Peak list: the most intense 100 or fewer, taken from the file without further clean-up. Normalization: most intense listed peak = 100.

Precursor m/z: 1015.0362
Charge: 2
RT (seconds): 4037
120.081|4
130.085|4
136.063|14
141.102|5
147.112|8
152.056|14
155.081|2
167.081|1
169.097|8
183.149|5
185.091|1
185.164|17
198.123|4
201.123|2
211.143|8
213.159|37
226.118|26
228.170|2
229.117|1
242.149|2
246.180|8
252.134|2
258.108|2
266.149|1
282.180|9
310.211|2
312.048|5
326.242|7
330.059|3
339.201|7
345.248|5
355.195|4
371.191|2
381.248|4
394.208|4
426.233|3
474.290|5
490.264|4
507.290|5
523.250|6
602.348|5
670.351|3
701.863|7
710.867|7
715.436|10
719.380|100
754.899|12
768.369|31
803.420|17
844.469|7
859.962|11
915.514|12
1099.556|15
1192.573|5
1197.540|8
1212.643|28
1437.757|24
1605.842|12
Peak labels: 130.085 y_1-NH3, 141.102 int. PA-CO, 147.112 y_1, 169.097 int. PA, 183.149 int. LP-CO, 185.164 a_2, 198.123 int. PQ-CO, 201.123 int. EV-CO, 211.143 int. LP, 213.159 b_2, 226.118 int. PQ, 228.170 y_2-H2O, 229.117 int. EV, 242.149 int. QI, 246.180 y_2, 258.108 int. QE, 266.149 int. PAP, 282.180 int. LPA, 310.211 int. VLP, 326.242 b_3, 339.201 int. PQI, 345.248 y_3, 371.191 int. ELQ, 381.248 int. VLPA, 394.208 int. PAPQ, 474.290 y_4, 507.290 int. PAPQI, 602.348 y_5, 715.436 y_6, 719.380 y_13-H3PO4(2+), 754.899 y_14-H3PO4(2+), 768.369 y_13(2+), 803.420 y_15-H3PO4(2+), 844.469 y_7, 859.962 y_16-H3PO4(2+), 915.514 y_8, 1099.556 y_10-H3PO4, 1197.540 y_10, 1212.643 y_11-H3PO4, 1437.757 y_13-H3PO4, 1605.842 y_15-H3PO4
Plausible peptides:
1. LVLPAPQIS[+79.9663]DAELQEVVK | 99%
Modifications: phosphorylation on S9; Calculated monoisotopic mass: 2028.0544 Da; Mass error: +1.7 ppm; Share of listed intensity explained: 85%; Cleavages seen: 12 of 17; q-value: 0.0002; Organism: Homo sapiens; Measured neutral mass: 2028.058 Da

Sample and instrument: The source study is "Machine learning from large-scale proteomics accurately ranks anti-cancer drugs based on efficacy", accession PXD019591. Organism: Homo sapiens. Sample conditions: material: cancer cell line. The digest was prepared with trypsin. Source instrument: Q Exactive Plus.